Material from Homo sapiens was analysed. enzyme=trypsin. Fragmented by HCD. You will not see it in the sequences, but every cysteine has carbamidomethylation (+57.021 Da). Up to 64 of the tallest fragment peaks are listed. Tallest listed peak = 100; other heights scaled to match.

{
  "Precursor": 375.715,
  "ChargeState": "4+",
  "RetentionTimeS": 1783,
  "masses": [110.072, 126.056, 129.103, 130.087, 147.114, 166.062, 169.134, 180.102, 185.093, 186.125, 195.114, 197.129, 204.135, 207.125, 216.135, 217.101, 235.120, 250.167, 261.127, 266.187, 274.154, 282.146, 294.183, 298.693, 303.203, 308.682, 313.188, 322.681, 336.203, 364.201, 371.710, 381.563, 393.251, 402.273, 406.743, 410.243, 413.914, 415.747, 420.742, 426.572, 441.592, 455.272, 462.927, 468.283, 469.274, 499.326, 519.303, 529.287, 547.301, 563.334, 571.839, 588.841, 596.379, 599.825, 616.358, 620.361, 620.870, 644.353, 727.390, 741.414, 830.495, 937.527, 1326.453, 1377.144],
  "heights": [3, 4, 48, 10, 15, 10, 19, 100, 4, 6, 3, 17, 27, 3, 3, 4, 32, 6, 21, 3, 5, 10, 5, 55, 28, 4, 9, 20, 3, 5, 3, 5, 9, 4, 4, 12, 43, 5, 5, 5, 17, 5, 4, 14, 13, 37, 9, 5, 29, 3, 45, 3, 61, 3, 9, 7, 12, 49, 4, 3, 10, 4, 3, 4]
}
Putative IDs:
1. IM[+15.9949]PPSKPHPPVVGK (firm)
Theoretical neutral mass: 1498.8330 Da
Backbone bonds with an ion: 10 of 13
Protein: Fibronectin type 3 and ankyrin repeat domains protein 1 (FANK1, Q8TC84)
Neutral mass: 1498.831 Da
Order not shown by the fragments: P4-K6, P7-H8
Peak annotations: 110.072: immonium H; 129.103: y1-H2O; 130.087: y1-NH3; 147.114: y1; 185.093: internal-PS; 186.125: y2-H2O; 195.114: internal-PP; 197.129: b2-CH4SO; 204.135: y2; 207.125: internal-PH-CO; 216.135: internal-SK; 235.120: internal-PH; 250.167: y5^2+; 261.127: b2; 282.146: internal-PPS; 294.183: b3-CH4SO; 298.693: y6^2+; 303.203: y3; 313.188: internal-PSK; 381.563: y11^3+; 393.251: internal-PPVV; 402.273: y4; 410.243: internal-PPSK; 413.914: y12^3+; 415.747: y8^2+; 462.927: y13^3+; 499.326: y5; 547.301: internal-PSKPH; 571.839: y11^2+; 596.379: y6; 620.361: y12^2+; 644.353: internal-PPSKPH; 830.495: y8; 937.527: b9-CH4SO